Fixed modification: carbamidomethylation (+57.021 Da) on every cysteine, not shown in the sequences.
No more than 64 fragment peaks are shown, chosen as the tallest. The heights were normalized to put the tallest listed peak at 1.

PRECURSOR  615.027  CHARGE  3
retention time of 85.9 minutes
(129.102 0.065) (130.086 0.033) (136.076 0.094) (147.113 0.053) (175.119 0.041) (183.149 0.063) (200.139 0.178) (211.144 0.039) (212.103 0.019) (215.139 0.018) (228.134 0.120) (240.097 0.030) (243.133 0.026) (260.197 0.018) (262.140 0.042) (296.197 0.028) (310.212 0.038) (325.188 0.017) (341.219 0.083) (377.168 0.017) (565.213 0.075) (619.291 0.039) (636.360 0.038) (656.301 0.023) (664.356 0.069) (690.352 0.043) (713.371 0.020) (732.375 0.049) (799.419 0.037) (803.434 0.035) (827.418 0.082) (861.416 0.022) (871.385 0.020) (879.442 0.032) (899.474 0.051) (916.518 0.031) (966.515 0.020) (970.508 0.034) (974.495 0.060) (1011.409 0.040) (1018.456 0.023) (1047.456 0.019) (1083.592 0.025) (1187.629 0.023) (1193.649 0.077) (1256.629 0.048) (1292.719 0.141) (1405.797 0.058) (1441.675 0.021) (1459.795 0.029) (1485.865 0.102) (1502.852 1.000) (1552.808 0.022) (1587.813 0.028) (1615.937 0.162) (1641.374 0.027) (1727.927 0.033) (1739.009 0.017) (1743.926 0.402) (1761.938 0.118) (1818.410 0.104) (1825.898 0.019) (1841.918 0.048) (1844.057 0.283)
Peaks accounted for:
y1: 175.119
y9: 966.515
y11: 1193.649
y12: 1292.719
y13: 1405.797
y14: 1502.852
y15: 1615.937
b2: 228.134
b3: 341.219
y7-NH3: 713.371
a2: 200.139
int(LP-CO): 183.149
int(LP): 211.144
int(PIV): 310.212
Plausible peptides:
  NLLPIVVQHVAGSSRPR (0.90)
Chemical formula: C81H139N27O22
Bonds covered: 7 of 16
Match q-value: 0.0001
Protein match: Myb-binding protein 1A (Mybbp1a, O35821)
Location: 1008-1024
Probable co-eluting peptide: RGFGFVYFQSHDAADK (3+), giving y1 147.113, y2 262.140, y6 656.301, b6 664.356, b7 827.418, y8 871.385, y9 1018.456

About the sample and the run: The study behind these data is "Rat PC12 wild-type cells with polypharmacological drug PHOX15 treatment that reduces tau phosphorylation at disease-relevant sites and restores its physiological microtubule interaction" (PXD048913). Sample source (organism): Rattus norvegicus. The proteins were cleaved with trypsin. Which instrument? Q Exactive.